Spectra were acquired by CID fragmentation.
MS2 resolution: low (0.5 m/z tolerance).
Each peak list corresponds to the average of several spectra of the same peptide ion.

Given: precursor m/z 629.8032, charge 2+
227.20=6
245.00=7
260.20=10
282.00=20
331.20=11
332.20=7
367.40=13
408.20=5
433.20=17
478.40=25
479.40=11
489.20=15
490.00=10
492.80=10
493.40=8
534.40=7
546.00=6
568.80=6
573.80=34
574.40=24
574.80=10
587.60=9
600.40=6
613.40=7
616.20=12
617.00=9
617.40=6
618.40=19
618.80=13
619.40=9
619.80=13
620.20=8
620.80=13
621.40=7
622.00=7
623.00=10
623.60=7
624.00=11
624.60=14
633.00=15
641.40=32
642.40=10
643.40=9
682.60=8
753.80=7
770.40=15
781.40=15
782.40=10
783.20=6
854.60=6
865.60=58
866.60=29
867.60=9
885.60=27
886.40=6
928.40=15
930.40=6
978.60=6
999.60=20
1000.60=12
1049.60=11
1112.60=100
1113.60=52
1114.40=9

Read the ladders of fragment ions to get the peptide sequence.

The 2+ precursor at m/z 629.8032 corresponds to a neutral mass of 1257.592 Da.

y series, C-terminal residue first, counted from water plus a proton (19.018):
y2 260.20: +241.18 = a gap consistent with K/Q + L/I
y3 331.20: +71.00 = A
y4 478.40: +147.20 = F
y5 641.40: +163.00 = Y
y6 770.40: +129.00 = E
y7 885.60: +115.20 = D
MH+ - last y ion: 373.00 = a gap that this step does not resolve

The b-ion series, read from the N-terminus, with a start of 1.007 (one proton):
b? 489.20: +488.19 = a gap that this step does not resolve
b? 618.40: +129.20 = E
b? 781.40: +163.00 = Y
b? 928.40: +147.00 = F
b? 999.60: +71.20 = A
b? 1112.60: +113.00 = L/I
MH+ minus water minus the last b ion: 127.99 = K/Q

Result: {373.00}DEYFAL(K/Q), incomplete where a mass is shown. Read L as L or I.

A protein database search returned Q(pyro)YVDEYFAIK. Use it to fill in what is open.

373.00 Da is Q(pyro)YV, whose residues add up to 373.164.
Whole peptide: calculated 1257.592 Da, measured 1257.592.

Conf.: confident, 99%
Labelled peaks:
260.20: y2
331.20: y3
478.40: y4
479.40: y4 13C
489.20: b4
492.80: y8^2+
574.40: y9^2+
600.40: b5-18
618.40: b5
641.40: y5
642.40: y5 13C
770.40: y6
781.40: b6
782.40: b6 13C
885.60: y7
886.40: y7 13C
928.40: b7
999.60: b8
1000.60: b8 13C
1112.60: b9
1113.60: b9 13C